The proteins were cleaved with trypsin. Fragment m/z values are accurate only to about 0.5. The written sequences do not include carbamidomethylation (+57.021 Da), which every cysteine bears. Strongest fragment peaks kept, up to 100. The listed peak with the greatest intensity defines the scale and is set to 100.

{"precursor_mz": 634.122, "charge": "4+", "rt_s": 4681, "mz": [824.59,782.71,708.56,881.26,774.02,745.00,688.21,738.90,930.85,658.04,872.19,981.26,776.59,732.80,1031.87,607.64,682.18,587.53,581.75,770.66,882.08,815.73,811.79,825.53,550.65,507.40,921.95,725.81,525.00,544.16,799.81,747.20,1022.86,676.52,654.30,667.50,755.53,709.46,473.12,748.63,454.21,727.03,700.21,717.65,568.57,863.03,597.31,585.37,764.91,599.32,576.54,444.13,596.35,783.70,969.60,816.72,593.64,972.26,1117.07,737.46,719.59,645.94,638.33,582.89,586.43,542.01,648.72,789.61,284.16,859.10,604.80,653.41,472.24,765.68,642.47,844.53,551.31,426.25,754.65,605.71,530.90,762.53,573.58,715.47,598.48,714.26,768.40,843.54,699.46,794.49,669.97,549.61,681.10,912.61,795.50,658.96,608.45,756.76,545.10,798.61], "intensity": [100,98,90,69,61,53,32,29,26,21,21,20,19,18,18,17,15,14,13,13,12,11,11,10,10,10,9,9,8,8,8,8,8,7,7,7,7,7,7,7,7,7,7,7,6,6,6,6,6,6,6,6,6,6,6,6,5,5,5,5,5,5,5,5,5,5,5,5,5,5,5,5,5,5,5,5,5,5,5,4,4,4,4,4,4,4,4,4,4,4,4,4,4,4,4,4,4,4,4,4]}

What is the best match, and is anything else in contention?
TSLGITTVLTMTTLSTIARKSLPK
Confidence in the match: 99%

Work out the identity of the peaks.
472.24,b5
507.40,y9(2+)
607.64,y11(2+)
658.04,y12(2+)
688.21,y19(3+)
708.56,y13(2+)
725.81,y20(3+)
745.00,y21(3+)
774.02,y14(2+)
782.71,y22(3+)
811.79,b16(2+) or y23(3+)
824.59,y15(2+)
872.19,y16-H2O(2+)
881.26,y16(2+)
912.61,y8
930.85,y17(2+)
981.26,y18(2+)
1031.87,y19(2+)